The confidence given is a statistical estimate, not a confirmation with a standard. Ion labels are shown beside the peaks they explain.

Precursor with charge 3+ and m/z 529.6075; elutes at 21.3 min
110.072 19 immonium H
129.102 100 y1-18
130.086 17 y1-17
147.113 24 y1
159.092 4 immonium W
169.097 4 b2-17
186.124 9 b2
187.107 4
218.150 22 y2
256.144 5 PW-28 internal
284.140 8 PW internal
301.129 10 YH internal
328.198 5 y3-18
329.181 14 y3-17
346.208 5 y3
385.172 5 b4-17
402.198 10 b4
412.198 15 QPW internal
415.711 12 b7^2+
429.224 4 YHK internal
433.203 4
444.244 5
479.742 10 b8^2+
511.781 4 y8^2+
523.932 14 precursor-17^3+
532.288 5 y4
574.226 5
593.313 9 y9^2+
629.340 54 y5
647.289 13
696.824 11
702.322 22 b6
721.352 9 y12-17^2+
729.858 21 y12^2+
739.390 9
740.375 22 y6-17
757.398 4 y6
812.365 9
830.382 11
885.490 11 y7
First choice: KGTDYHKQPWQAK
ID confidence: very high
Monoisotopic mass: 1585.8001 Da
Matched intensity: 87%
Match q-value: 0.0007
Protein: Complement factor B (CFB, P00751)
Residues: 486-498
Taxon: Homo sapiens
Observed mass: 1585.801 Da
Residues the ladder does not order: T3-D4

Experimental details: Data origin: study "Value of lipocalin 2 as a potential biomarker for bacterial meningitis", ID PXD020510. The sample is from Homo sapiens. Sample details: material: cerebrospinal fluid. Enzyme used for proteolysis: trypsin. Note that the instrument was Q Exactive HF.